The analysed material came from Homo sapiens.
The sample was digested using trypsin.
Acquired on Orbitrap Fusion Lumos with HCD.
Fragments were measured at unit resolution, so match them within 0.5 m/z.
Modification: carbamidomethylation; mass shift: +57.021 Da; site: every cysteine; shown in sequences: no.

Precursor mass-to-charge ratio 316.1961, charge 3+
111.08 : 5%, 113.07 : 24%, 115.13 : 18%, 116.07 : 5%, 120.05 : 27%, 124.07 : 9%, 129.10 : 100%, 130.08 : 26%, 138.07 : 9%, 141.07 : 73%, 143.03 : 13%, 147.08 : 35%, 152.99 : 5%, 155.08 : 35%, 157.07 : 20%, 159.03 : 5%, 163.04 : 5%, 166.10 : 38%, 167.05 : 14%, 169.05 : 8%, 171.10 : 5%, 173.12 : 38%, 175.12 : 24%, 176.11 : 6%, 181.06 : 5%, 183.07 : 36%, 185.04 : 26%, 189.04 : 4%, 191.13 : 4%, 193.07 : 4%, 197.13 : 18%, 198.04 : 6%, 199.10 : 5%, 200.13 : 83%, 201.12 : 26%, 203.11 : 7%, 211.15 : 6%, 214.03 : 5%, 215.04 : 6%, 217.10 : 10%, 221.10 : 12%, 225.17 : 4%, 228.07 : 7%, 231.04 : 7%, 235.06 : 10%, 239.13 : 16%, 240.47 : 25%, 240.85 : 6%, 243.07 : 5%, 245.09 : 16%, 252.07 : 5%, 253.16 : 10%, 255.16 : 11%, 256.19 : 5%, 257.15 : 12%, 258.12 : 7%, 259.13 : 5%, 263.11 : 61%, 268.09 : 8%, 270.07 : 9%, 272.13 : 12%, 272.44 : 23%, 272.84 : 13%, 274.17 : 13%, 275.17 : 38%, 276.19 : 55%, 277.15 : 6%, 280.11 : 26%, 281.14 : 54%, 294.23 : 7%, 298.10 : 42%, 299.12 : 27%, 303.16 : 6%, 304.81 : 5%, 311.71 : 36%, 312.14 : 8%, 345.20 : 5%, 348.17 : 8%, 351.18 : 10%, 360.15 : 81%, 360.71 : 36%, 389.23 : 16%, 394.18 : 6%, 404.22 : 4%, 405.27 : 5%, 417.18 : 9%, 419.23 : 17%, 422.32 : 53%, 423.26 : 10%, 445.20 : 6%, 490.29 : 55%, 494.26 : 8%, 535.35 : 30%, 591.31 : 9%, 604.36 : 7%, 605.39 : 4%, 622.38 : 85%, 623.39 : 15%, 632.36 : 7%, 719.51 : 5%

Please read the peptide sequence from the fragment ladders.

At charge 3+, a precursor m/z of 316.1961 gives a neutral mass of 945.566 Da.

y ladder, read from the C-terminal end, beginning with water plus a proton (19.018):
y1 147.08: +128.06 = K/Q
y2 275.17: +128.09 = K/Q
y3 422.32: +147.15 = F
y4 535.35: +113.03 = L/I
y5 622.38: +87.03 = S
y6 719.51: +97.13 = P
Gap from the last y ion to MH+: 227.06 = a gap (could be A + R, or K/Q + V, or L/I + N, in either order)

The steps fix <gap 227.06>PSLF(K/Q)(K/Q), where a mass stands for residues that they leave open. Each L may be isoleucine.

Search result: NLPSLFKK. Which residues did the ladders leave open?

227.06 = NL (calculated 227.127)
The whole peptide comes to 945.565 Da, against 945.566 measured.

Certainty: high, 99%
Annotated peaks: y1 = 147.08; y2 = 275.17; y2²⁺ = 138.07; y3 = 422.32; y4 = 535.35; y5 = 622.38; y5²⁺ = 311.71; y6 = 719.51; y6²⁺ = 360.15; b2 = 228.07; b5²⁺ = 263.11; y1-H2O = 129.10; y2-H2O = 257.15; y3-H2O = 404.22; y3-NH3 = 405.27; b4-H2O = 394.18; a2 = 200.13; immonium F = 120.05; y3+i = 423.26; y5+i = 623.39